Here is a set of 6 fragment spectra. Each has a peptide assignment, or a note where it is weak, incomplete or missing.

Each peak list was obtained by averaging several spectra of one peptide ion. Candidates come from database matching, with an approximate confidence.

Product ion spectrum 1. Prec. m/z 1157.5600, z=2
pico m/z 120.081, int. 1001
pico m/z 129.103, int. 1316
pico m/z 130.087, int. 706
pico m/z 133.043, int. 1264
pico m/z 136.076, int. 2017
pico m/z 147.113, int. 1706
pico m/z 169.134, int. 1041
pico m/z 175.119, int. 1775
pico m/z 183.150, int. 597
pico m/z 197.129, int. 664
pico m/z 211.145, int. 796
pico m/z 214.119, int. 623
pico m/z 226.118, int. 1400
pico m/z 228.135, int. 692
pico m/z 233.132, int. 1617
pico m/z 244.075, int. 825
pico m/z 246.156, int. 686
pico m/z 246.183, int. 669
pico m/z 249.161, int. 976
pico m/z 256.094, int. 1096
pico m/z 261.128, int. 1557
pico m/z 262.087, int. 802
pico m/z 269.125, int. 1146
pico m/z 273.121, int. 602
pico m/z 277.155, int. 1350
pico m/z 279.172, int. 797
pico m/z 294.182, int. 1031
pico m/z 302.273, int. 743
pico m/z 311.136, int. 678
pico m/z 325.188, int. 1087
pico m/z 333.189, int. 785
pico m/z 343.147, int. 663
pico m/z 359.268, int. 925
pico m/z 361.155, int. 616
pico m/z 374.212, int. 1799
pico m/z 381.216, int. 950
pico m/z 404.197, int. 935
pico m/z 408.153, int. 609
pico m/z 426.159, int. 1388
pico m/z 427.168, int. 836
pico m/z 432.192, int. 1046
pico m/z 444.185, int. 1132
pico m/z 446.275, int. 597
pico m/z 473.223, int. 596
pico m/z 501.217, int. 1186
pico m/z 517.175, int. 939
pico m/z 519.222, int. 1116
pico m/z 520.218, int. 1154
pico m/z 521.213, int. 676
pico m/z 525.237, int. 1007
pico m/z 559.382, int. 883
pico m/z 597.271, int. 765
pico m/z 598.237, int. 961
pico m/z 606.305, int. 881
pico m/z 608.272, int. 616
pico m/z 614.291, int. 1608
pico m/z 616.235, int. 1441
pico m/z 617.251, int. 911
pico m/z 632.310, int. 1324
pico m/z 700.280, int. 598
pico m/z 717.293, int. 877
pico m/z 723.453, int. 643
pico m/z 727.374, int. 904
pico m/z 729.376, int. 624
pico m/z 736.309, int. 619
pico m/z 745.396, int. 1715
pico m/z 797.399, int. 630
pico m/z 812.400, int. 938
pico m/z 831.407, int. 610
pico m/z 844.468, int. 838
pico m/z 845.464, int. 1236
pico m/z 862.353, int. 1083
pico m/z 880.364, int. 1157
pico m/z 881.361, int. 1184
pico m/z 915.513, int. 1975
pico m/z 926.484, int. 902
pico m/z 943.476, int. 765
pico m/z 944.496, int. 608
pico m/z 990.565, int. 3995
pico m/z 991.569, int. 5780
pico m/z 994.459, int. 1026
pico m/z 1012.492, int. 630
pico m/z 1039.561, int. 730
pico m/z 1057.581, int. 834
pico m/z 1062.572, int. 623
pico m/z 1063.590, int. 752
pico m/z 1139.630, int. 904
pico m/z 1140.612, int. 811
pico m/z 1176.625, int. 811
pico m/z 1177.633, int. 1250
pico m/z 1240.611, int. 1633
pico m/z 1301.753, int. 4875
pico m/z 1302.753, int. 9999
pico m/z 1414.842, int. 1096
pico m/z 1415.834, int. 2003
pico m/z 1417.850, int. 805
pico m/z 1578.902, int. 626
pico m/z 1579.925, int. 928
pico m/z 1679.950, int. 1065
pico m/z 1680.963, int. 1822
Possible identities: {"MGLGTDIDTGLPMSLSMNVYAK": "low, 60%"}
Marked peaks:
y1-18 129.103
y1-17 130.087
imm. Y 136.076
y1 147.113
y3 381.216
y7 812.400
y11 1240.611

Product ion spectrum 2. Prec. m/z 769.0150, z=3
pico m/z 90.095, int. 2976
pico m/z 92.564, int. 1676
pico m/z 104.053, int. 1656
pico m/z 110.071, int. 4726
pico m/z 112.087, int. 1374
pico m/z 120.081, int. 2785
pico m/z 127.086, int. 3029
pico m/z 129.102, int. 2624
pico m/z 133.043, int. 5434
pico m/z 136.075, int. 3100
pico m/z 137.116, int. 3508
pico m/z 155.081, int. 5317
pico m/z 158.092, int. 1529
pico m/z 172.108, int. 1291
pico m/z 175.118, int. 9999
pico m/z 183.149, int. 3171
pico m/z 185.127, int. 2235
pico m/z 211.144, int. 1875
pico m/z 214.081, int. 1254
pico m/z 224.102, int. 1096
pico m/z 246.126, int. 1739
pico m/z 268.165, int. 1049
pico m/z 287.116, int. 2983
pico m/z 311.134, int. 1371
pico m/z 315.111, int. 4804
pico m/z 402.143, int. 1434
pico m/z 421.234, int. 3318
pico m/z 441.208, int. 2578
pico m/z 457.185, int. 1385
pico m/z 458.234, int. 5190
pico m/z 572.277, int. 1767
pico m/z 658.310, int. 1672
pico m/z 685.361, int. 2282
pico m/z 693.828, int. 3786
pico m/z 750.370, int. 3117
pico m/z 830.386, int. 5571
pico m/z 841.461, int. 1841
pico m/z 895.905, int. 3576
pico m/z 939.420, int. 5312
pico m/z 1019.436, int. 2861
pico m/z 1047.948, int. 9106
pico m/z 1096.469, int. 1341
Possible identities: {"LPGC[Carbamidomethyl]SMC[Carbamidomethyl]LAMNNDRLNPGER": "high, 99%"}
Modifications: carbamidomethylation on C4 and carbamidomethylation on C7 | Molecular formula: C91H153N31O31S4
Marked peaks:
imm. M 104.053
imm. R-17 112.087
internal-PG-28 127.086
imm. C(cam) 133.043
internal-PG 155.081
y1-17 158.092
y1 175.118
a2 183.149
internal-LA 185.127
b2 211.144
b3 268.165
internal-PGC[Carbamidomethyl] 315.111
internal-PGC[Carbamidomethyl]S 402.143
y7^2 421.234
y4-17 441.208
y4 458.234
y5 572.277
y11^2 658.310
y6 685.361
y12^2 693.828
y13^2 750.370
y14^2 830.386
y7 841.461
y15^2 895.905
y16^2 939.420
y17^2 1019.436
y18^2 1047.948
y19^2 1096.469

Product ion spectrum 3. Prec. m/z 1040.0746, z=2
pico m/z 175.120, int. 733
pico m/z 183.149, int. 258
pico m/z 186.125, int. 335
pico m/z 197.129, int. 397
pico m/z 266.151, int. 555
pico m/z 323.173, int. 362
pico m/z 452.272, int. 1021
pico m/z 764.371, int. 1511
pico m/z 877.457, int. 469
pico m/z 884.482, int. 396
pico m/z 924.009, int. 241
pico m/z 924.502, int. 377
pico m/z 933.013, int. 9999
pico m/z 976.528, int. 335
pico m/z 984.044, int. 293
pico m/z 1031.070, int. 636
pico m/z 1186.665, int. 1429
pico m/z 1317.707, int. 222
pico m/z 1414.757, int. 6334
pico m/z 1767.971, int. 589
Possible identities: {"LTPPAGKPMPIVIPSYNGAR": "fairly high, 90%"}
Modifications: none | Molecular formula: C95H155N25O25S
Marked peaks:
y1 175.120
internal-GK 186.125
b2-18 197.129
internal-PPA 266.151
internal-PPAG 323.173
y7 764.371
y8 877.457
y17^2 884.482
y18-18^2 924.009
y18-17^2 924.502
y18^2 933.013
y9 976.528
parent-18^2 1031.070
y11 1186.665
y12 1317.707
y13 1414.757
y17 1767.971

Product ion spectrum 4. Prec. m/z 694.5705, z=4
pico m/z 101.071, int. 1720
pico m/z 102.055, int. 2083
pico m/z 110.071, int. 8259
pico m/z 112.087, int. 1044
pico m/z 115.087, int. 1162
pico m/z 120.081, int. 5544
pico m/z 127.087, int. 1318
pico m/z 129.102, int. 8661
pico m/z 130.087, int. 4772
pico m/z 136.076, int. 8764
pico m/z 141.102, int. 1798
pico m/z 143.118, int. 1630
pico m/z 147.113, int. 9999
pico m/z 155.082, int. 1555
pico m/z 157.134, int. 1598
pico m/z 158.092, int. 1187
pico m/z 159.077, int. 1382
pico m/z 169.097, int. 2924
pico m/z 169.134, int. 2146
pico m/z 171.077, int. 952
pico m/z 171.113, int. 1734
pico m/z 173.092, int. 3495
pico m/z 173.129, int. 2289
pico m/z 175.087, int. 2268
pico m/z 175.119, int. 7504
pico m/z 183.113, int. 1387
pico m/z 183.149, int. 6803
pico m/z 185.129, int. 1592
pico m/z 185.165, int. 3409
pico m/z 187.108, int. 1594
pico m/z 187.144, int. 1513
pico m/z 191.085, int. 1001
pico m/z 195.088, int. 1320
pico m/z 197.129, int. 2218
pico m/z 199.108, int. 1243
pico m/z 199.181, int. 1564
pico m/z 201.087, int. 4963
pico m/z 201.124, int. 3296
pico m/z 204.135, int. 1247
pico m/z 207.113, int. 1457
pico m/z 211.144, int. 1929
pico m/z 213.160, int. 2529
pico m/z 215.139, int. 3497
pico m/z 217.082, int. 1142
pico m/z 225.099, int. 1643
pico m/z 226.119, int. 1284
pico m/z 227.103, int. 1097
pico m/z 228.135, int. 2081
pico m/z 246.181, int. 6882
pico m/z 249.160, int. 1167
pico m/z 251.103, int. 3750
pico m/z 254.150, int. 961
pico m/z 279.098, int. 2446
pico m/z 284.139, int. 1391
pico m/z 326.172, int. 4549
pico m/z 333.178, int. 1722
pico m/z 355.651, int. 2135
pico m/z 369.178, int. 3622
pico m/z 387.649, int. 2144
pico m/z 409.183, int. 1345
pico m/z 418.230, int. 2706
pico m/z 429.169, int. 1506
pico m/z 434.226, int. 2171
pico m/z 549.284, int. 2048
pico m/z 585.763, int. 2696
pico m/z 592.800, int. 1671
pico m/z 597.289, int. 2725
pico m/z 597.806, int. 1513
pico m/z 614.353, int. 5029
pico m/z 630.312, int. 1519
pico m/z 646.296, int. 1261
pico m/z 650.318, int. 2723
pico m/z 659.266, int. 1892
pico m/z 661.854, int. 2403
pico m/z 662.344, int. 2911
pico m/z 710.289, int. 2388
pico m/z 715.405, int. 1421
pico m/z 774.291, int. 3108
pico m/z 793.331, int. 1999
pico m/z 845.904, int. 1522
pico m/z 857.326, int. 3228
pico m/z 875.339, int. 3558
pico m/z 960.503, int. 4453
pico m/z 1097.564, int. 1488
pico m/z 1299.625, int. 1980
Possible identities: {"M[Oxidation]AM[Oxidation]HGVDTPIDYLN[Deamidated]SHGTSTPVGDVK": "high, 99%"}
Modifications: oxidation on M1, oxidation on M3 and deamidation on N14 | Molecular formula: C117H183N31O43S2
Marked peaks:
imm. H 110.071
y1-18 129.102
y1-17 130.087
imm. Y 136.076
y1 147.113
b2-64 155.082
a2 191.085
y2 246.181
internal-PVG 254.150
internal-PID 326.172
internal-PVGD 369.178
b7^2 387.649
internal-HGVD 409.183
y4 418.230
b8-18^2 429.169
y11^2 549.284
y12^2 592.800
y6 614.353
y13^2 650.318
b6 659.266
b7-64 710.289
y7 715.405
b7 774.291
y16^2 845.904
b8-18 857.326
b8 875.339
y10 960.503
y11 1097.564
y13 1299.625

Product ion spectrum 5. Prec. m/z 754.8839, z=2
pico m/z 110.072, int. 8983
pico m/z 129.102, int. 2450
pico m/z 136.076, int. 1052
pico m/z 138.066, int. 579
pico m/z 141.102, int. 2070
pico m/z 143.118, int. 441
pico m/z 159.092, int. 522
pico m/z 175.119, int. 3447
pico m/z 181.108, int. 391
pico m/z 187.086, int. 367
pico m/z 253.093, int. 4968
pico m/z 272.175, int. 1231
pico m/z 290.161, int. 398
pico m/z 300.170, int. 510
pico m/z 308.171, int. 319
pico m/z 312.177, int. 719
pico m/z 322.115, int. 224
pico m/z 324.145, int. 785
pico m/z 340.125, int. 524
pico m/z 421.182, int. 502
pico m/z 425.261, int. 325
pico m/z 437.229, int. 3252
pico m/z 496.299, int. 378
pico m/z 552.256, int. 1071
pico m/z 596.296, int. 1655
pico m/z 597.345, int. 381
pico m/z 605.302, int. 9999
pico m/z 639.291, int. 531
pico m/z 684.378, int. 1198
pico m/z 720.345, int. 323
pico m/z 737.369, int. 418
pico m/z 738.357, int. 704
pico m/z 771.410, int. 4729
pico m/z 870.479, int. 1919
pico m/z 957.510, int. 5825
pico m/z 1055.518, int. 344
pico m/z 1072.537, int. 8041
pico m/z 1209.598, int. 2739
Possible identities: {"LWHDSVSSTALHR": "high, 99%"}
Modifications: none | Molecular formula: C66H101N21O20
Marked peaks:
imm. H 110.072
imm. W 159.092
y1 175.119
internal-HD 253.093
a2 272.175
b2 300.170
y2 312.177
internal-HDS-18 322.115
internal-WH 324.145
internal-HDS 340.125
y3 425.261
b3 437.229
y4 496.299
b4 552.256
y11-18^2 596.296
y5 597.345
y11^2 605.302
b5 639.291
y6 684.378
b6-18 720.345
b6 738.357
y7 771.410
y8 870.479
y9 957.510
y10-17 1055.518
y10 1072.537
y11 1209.598

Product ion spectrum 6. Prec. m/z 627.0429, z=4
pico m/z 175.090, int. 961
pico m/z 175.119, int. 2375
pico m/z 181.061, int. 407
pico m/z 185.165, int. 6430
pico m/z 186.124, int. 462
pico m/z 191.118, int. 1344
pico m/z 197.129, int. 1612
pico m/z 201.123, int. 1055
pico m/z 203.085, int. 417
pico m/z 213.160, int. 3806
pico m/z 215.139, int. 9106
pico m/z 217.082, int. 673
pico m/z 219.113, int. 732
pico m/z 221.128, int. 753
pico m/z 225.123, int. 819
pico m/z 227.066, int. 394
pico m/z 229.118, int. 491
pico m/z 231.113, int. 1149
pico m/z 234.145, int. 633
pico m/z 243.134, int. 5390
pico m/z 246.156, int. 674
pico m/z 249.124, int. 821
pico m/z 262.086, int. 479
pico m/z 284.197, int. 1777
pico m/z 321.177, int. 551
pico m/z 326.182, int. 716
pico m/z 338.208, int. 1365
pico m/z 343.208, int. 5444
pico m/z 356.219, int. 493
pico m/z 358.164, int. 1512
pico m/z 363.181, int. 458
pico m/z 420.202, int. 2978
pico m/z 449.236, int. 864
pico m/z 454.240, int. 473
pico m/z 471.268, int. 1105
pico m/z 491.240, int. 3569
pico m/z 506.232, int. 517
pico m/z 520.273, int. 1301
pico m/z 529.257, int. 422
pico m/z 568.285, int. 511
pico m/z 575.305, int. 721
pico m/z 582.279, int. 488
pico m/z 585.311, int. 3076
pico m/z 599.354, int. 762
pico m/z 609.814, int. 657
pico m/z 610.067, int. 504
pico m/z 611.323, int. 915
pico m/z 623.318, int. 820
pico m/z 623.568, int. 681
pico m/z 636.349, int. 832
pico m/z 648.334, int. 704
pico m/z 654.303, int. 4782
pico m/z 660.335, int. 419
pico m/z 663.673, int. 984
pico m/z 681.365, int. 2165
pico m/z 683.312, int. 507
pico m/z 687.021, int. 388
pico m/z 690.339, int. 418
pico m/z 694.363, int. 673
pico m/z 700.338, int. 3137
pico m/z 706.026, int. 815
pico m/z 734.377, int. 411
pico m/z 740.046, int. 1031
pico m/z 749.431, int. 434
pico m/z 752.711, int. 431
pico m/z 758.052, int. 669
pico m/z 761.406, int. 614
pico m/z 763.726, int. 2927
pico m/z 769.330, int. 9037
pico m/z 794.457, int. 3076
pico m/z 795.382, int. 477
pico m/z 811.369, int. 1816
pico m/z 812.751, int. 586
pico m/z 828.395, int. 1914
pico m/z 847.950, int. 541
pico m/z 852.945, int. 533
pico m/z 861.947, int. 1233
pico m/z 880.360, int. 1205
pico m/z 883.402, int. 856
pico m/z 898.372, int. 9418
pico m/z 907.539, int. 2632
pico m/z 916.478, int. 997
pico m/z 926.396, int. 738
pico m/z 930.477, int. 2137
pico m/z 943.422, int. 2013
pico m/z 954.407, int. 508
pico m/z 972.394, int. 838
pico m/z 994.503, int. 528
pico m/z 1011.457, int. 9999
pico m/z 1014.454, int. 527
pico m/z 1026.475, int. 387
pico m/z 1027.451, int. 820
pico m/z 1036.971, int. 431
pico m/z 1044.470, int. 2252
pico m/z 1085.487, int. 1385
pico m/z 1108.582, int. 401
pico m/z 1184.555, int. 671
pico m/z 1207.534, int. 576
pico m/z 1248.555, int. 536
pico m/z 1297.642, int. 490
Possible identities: {"LVAMGGIGHTSC[Carbamidomethyl]LYTDQ[Deamidated]DNQPAR": "medium, 80%", "LVAMGGIGHTSC[Carbamidomethyl]LYTDQDN[Deamidated]QPAR": "very low, 10%"}
Marked peaks (first sequence):
y1 175.119
a2 185.165
b2 213.160
y2 246.156
b3 284.197
y3-17 326.182
y3 343.208
y4 471.268
y5-17 568.285
y5 585.311
y6-17 683.312
y6 700.338
y7-18 811.369
y8-18 926.396
y9-18 1027.451
b12 1184.555
b13 1297.642

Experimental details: The biological source of the sample is Escherichia coli. Spectra were acquired by HCD fragmentation.